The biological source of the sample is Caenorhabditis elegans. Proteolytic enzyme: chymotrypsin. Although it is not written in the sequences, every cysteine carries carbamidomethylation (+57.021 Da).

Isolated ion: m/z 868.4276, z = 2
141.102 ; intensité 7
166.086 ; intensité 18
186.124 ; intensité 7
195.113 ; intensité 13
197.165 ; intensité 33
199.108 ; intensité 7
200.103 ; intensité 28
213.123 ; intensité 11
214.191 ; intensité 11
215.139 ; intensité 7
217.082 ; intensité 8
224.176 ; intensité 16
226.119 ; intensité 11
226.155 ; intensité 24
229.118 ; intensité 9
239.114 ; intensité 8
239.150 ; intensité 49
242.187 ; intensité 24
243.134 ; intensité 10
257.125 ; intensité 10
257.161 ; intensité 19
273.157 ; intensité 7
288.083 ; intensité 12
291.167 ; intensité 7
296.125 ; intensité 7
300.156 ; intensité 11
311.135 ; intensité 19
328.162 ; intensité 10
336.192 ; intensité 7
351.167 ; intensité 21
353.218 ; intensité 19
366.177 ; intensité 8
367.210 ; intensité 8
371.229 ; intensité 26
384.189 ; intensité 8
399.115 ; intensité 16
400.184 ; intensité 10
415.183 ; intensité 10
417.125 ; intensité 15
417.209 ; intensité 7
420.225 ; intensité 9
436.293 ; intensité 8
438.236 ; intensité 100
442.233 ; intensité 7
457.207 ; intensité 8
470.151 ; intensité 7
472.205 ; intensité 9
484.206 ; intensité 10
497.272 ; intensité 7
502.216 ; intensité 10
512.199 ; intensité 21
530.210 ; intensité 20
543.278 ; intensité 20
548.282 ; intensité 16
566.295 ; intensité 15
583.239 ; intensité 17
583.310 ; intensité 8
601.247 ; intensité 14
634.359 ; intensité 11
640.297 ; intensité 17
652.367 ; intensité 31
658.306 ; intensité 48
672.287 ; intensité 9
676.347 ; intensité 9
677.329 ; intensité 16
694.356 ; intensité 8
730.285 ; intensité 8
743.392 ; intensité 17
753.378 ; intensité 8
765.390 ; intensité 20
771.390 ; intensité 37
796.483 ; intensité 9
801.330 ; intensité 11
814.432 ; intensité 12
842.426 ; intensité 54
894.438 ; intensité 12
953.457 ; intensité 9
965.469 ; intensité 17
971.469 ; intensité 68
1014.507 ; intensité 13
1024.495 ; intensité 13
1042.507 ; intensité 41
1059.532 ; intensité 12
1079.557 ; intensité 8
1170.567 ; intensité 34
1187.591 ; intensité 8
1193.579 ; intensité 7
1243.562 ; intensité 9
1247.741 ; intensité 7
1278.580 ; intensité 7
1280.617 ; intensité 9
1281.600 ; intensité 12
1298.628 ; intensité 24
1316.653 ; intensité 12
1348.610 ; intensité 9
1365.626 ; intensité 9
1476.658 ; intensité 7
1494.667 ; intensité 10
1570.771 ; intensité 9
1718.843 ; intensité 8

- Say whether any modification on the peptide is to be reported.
  No.

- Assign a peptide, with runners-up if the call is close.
  KLEGDDLAEAQQKGSF
Match confidence: 99%

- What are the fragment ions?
  166.086 -> y1 | 438.236 -> y4 | 566.295 -> y5 | 694.356 -> y6 | 765.390 -> y7 | 894.438 -> y8 | 965.469 -> y9 | 1193.579 -> y11 | 1365.626 -> y13 | 1494.667 -> y14 | 242.187 -> b2 | 371.229 -> b3 | 543.278 -> b5 | 658.306 -> b6 | 771.390 -> b7 | 842.426 -> b8 | 971.469 -> b9 | 1042.507 -> b10 | 1170.567 -> b11 | 1298.628 -> b12 | 1570.771 -> b15 | 420.225 -> y4-H2O | 548.282 -> y5-H2O | 676.347 -> y6-H2O | 677.329 -> y6-NH3 | 1348.610 -> y13-NH3 | 1476.658 -> y14-H2O | 224.176 -> b2-H2O | 353.218 -> b3-H2O | 640.297 -> b6-H2O | 753.378 -> b7-H2O | 953.457 -> b9-H2O | 1024.495 -> b10-H2O | 1280.617 -> b12-H2O | 1281.600 -> b12-NH3 | 214.191 -> a2 | 743.392 -> a7 | 814.432 -> a8 | 1014.507 -> a10 | 186.124 -> internal KG | 200.103 -> internal AQ | 215.139 -> internal LE-CO | 229.118 -> internal DL | 243.134 -> internal LE | 257.125 -> internal QQ | 257.161 -> internal QK | 273.157 -> internal KGS | 288.083 -> internal GDD | 300.156 -> internal LEG | 328.162 -> internal AQQ | 400.184 -> internal AEAQ | 415.183 -> internal LEGD | 417.125 -> internal EGDD | 457.207 -> internal EAQQ

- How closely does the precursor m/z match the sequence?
  Calc. m/z 868.4285, error -1.0 ppm.

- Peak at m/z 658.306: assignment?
  The peak at m/z 658.306 belongs to b6, i.e. the first 6 residues (KLEGDD), charge 1+.

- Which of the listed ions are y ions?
  y1, y4, y5, y6, y7, y8, y9, y11, y13 and y14.